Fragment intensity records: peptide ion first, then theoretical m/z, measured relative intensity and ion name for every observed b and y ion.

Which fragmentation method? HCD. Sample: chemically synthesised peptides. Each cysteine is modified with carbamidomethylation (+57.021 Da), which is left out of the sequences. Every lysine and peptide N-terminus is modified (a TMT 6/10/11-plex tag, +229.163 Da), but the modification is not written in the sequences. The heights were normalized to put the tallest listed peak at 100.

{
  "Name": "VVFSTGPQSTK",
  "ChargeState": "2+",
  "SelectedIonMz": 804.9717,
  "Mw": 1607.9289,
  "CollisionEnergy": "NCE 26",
  "peak_list": [[329.239, 100, "b1"], [376.276, 34, "y1"], [395.237, 3, "y5²⁺"], [423.748, 3, "y6²⁺"], [428.307, 90, "b2"], [477.323, 21, "y2"], [517.788, 2, "y8²⁺"], [564.355, 26, "y3"], [575.375, 59, "b3"], [591.322, 3, "y9²⁺"], [640.856, 5, "y10²⁺"], [662.407, 41, "b4"], [692.414, 3, "y4"], [763.455, 40, "b5"], [789.467, 54, "y5"], [820.477, 34, "b6"], [846.488, 73, "y6"], [947.536, 44, "y7"], [1034.568, 68, "y8"], [1045.588, 14, "b8"], [1132.620, 10, "b9"], [1181.636, 80, "y9"], [1233.668, 13, "b10"], [1280.705, 78, "y10"]]
}

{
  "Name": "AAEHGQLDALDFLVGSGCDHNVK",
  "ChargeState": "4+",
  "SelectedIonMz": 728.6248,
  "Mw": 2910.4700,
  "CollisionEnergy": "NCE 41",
  "peak_list": [[301.207, 11, "b1"], [319.677, 59, "b4²⁺"], [348.187, 54, "b5²⁺"], [363.727, 10, "y4²⁺"], [372.244, 16, "b2"], [376.276, 83, "y1"], [412.217, 100, "b6²⁺"], [468.759, 20, "b7²⁺"], [475.344, 29, "y2"], [501.287, 91, "b3"], [526.272, 93, "b8²⁺"], [529.766, 10, "y7²⁺"], [561.791, 24, "b9²⁺"], [589.387, 54, "y3"], [601.793, 24, "y9²⁺"], [618.333, 6, "b10²⁺"], [638.346, 24, "b4"], [651.327, 15, "y10²⁺"], [675.846, 25, "b11²⁺"], [695.367, 23, "b5"], [726.446, 24, "y4"], [749.380, 6, "b12²⁺"], [823.426, 12, "b6"], [841.473, 12, "y5"], [1202.578, 13, "y9"], [1301.647, 7, "y10"]]
}

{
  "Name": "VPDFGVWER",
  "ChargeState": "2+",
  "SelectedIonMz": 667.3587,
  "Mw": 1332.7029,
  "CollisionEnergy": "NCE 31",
  "peak_list": [[175.119, 19, "y1"], [329.239, 75, "b1"], [490.241, 3, "y3"], [503.243, 2, "y8²⁺"], [541.318, 42, "b3"], [646.331, 5, "y5"], [688.387, 2, "b4"], [745.408, 6, "b5"], [793.399, 64, "y6"], [844.477, 18, "b6"], [908.426, 2, "y7"], [1005.479, 100, "y8"], [1030.556, 5, "b7"], [1159.599, 11, "b8"]]
}

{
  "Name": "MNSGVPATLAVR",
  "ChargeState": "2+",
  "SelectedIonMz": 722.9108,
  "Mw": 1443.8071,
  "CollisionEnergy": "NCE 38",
  "peak_list": [[175.119, 82, "y1"], [274.187, 5, "y2"], [345.224, 7, "y3"], [361.211, 36, "b1"], [458.309, 5, "y4"], [475.254, 21, "b2"], [559.356, 5, "y5"], [562.286, 10, "b3"], [619.307, 39, "b4"], [630.393, 3, "y6"], [718.376, 100, "b5"], [727.446, 43, "y7"], [826.515, 5, "y8"], [883.536, 12, "y9"], [886.465, 8, "b7"], [970.568, 14, "y10"], [987.513, 14, "b8"], [1084.611, 26, "y11"], [1100.597, 5, "b9"], [1171.634, 9, "b10"], [1270.703, 11, "b11"]]
}

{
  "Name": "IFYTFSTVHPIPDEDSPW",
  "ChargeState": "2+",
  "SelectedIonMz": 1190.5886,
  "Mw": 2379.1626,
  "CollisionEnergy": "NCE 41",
  "peak_list": [[205.097, 18, "y1"], [302.150, 98, "y2"], [343.254, 100, "b1"], [389.182, 9, "y3"], [490.323, 87, "b2"], [653.386, 71, "b3"], [754.434, 100, "b4"], [845.331, 11, "y7"], [901.502, 47, "b5"], [988.534, 55, "b6"], [1089.582, 38, "b7"], [1188.650, 17, "b8"]]
}

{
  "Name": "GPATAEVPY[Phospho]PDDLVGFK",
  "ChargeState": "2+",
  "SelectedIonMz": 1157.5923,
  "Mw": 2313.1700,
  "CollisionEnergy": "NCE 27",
  "peak_list": [[287.192, 4, "b1"], [376.276, 21, "y1"], [455.282, 6, "b3"], [523.344, 5, "y2"], [556.329, 9, "b4"], [580.366, 30, "y3"], [627.366, 11, "b5"], [679.434, 6, "y4"], [756.409, 35, "b6"], [792.518, 25, "y5"], [855.477, 100, "b7"], [907.545, 21, "y6"], [1014.500, 3, "y16²⁺"], [1119.625, 10, "y8"], [1195.560, 8, "b9"], [1407.640, 12, "b11"], [1459.707, 53, "y10"], [1522.666, 11, "b12"], [1558.776, 15, "y11"], [1734.819, 6, "b14"], [1758.855, 3, "y13"], [1938.909, 3, "b16"]]
}

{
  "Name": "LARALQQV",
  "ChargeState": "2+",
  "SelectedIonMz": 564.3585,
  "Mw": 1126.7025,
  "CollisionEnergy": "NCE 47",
  "peak_list": [[118.086, 25, "y1"], [246.145, 12, "y2"], [321.218, 18, "b4²⁺"], [343.254, 100, "b1"], [374.203, 5, "y3"], [377.760, 12, "b5²⁺"], [414.291, 65, "b2"], [441.790, 25, "b6²⁺"], [505.819, 5, "b7²⁺"], [570.393, 10, "b3"], [641.430, 8, "b4"], [714.426, 5, "y6"], [754.514, 18, "b5"], [785.463, 12, "y7"], [882.572, 5, "b6"]]
}

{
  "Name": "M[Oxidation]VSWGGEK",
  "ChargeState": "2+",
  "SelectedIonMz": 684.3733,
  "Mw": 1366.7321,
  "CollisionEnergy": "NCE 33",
  "peak_list": [[376.276, 100, "y1"], [377.206, 70, "b1"], [476.274, 27, "b2"], [505.318, 11, "y2"], [562.340, 28, "y3"], [563.306, 20, "b3"], [619.361, 85, "y4"], [749.385, 6, "b4"], [805.441, 41, "y5"], [892.473, 58, "y6"], [991.541, 32, "y7"]]
}

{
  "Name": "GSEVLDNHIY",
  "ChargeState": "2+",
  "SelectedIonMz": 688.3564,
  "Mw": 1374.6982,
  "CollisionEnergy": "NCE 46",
  "peak_list": [[182.081, 2, "y1"], [287.192, 8, "b1"], [374.224, 12, "b2"], [503.266, 100, "b3"], [602.335, 72, "b4"], [715.419, 21, "b5"], [830.446, 97, "b6"], [944.489, 25, "b7"]]
}

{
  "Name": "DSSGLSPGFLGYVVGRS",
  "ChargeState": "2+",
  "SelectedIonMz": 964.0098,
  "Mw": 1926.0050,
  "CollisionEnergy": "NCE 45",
  "peak_list": [[262.151, 9, "y2"], [319.172, 21, "y3"], [345.197, 100, "b1"], [418.241, 13, "y4"], [432.229, 33, "b2"], [517.309, 8, "y5"], [519.261, 36, "b3"], [576.283, 81, "b4"], [680.373, 4, "y6"], [689.367, 53, "b5"], [737.394, 10, "y7"], [748.399, 17, "y15²⁺"], [776.399, 62, "b6"], [850.478, 6, "y8"], [873.452, 1, "b7"], [930.473, 27, "b8"], [997.547, 2, "y9"], [1054.568, 3, "y10"], [1077.541, 11, "b9"], [1151.621, 22, "y11"], [1190.625, 3, "b10"], [1238.653, 8, "y12"], [1247.647, 6, "b11"], [1351.737, 2, "y13"], [1408.758, 5, "y14"], [1495.790, 7, "y15"], [1582.822, 8, "y16"]]
}

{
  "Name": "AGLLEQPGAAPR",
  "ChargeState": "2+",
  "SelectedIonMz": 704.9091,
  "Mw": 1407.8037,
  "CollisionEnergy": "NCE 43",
  "peak_list": [[175.119, 40, "y1"], [272.172, 65, "y2"], [301.207, 55, "b1"], [343.209, 22, "y3"], [358.229, 77, "b2"], [414.246, 9, "y4"], [471.313, 100, "b3"], [526.298, 3, "y10²⁺"], [568.320, 54, "y6"], [584.397, 69, "b4"], [696.379, 43, "y7"], [713.440, 71, "b5"], [825.421, 17, "y8"], [841.498, 54, "b6"], [938.505, 18, "y9"], [995.572, 9, "b8"], [1051.589, 8, "y10"], [1066.609, 9, "b9"], [1108.611, 29, "y11"], [1137.646, 3, "b10"]]
}

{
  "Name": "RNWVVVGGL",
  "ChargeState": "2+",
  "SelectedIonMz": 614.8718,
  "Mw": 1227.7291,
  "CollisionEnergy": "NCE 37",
  "peak_list": [[132.102, 24, "y1"], [189.123, 24, "y2"], [246.145, 17, "y3"], [345.213, 8, "y4"], [386.271, 5, "b1"], [393.235, 67, "b4²⁺"], [442.769, 100, "b5²⁺"], [444.282, 1, "y5"], [492.303, 41, "b6²⁺"], [500.314, 3, "b2"], [520.814, 27, "b7²⁺"], [549.325, 18, "b8²⁺"], [686.394, 5, "b3"], [785.462, 18, "b4"], [884.530, 23, "b5"], [983.599, 5, "b6"], [1040.620, 3, "b7"], [1097.642, 3, "b8"]]
}

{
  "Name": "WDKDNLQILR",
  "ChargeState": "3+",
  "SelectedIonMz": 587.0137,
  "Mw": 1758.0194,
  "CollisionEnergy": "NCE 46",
  "peak_list": [[175.119, 100, "y1"], [288.203, 15, "y2"], [401.287, 9, "y3"], [416.250, 15, "b1"], [444.771, 9, "b3²⁺"], [502.284, 75, "b4²⁺"], [529.346, 11, "y4"], [531.276, 44, "b2"], [559.306, 97, "b5²⁺"], [614.882, 11, "y8²⁺"], [615.848, 23, "b6²⁺"], [642.430, 10, "y5"], [679.877, 18, "b7²⁺"], [756.473, 57, "y6"], [871.500, 9, "y7"], [1117.604, 5, "b5"]]
}

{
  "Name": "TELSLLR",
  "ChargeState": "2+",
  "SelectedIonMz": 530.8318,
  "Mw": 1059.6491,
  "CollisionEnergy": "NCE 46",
  "peak_list": [[175.119, 100, "y1"], [288.203, 10, "y2"], [331.218, 14, "b1"], [401.287, 5, "y3"], [460.260, 55, "b2"], [488.319, 6, "y4"], [573.345, 45, "b3"], [601.403, 17, "y5"], [660.377, 74, "b4"], [730.446, 6, "y6"], [773.461, 10, "b5"]]
}